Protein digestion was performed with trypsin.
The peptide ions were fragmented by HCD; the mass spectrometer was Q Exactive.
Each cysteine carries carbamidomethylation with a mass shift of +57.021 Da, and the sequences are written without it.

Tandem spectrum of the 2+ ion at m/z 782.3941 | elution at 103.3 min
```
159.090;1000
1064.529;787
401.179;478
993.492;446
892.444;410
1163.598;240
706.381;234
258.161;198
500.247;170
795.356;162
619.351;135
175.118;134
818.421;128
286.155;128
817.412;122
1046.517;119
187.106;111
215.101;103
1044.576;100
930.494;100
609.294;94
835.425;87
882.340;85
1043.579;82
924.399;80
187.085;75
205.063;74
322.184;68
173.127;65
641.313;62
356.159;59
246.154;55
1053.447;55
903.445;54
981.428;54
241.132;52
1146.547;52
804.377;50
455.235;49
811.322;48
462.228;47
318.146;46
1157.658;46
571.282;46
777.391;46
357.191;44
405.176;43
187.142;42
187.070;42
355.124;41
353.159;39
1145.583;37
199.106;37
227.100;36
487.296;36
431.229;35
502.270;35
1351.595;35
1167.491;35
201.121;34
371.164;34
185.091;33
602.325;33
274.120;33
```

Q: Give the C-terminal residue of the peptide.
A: Arginine, i.e. R.

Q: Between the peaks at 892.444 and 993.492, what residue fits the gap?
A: The match is threonine (T): gap 101.048, residue mass 101.048.

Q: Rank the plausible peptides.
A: DVWVATGESPTVFR
Reliability: 99%

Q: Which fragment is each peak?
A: W immonium (159.09), internal-TV-CO (173.13), y1 (175.12), internal-SP (185.09), internal-GE (187.07), a2 (187.11), internal-PT (199.11), internal-TV (201.12), b2 (215.10), internal-VW-CO (258.16), internal-VW (286.16), y2 (322.18), internal-WVA (357.19), b3 (401.18), b4 (500.25), b5 (571.28), y5-NH3 (602.33), y5 (619.35), y6 (706.38), y7-H2O (817.41), y7-H2O isotope (818.42), y7 (835.43), y8 (892.44), y9 (993.49), y10-H2O (1046.52), y10 (1064.53), y11-H2O (1145.58), y11 (1163.60)
Probable co-eluting peptide: AFVHWYVGEGM[+15.9949]EEGEFSEAR (3+, m/z 782.67): y2 (246.15), b4 (455.24), y4 (462.23), y5 (609.29), b5 (641.31), y7 (795.36), b6 (804.38), b7 (903.45), y8 (924.40), y9 (1053.45)